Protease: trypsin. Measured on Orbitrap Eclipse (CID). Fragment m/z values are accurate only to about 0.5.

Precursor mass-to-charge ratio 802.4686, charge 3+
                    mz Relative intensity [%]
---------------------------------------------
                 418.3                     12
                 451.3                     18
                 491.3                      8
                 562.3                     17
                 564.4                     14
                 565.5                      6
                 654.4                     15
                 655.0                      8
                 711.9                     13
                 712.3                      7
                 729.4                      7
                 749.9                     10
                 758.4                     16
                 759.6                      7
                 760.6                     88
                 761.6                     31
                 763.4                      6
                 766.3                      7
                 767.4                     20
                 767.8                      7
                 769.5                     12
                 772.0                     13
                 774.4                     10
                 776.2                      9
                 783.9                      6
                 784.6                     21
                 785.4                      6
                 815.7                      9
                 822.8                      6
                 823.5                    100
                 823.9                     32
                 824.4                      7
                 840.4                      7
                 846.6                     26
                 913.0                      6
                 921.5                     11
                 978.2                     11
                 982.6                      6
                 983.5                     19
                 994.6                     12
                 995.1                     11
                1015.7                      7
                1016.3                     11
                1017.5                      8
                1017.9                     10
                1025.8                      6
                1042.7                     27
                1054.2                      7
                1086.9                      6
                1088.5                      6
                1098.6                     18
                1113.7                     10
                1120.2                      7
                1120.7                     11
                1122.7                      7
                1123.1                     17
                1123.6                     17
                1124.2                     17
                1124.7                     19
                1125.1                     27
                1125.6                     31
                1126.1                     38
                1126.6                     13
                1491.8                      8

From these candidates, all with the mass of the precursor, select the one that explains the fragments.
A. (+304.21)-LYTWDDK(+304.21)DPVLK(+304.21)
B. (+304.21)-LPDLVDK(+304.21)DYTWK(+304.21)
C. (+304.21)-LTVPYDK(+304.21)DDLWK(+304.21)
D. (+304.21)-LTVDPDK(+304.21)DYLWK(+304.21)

A
Ion types: b and y; matched: 15 for A, 5 for B, 4 for C and 4 for D.

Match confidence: almost certain, 99%
Peak assignments: 418.3 = b1; 451.3 = y1; 564.4 = y2; 565.5 = y2 isotope; 654.4 = y6(2+) or a3; 711.9 = y7(2+); 760.6 = y4; 761.6 = y4 isotope; 769.5 = y8(2+); 823.5 = b8(2+); 921.5 = b10(2+); 978.2 = b11(2+); 983.5 = b5; 994.6 = y11(2+); 1098.6 = b6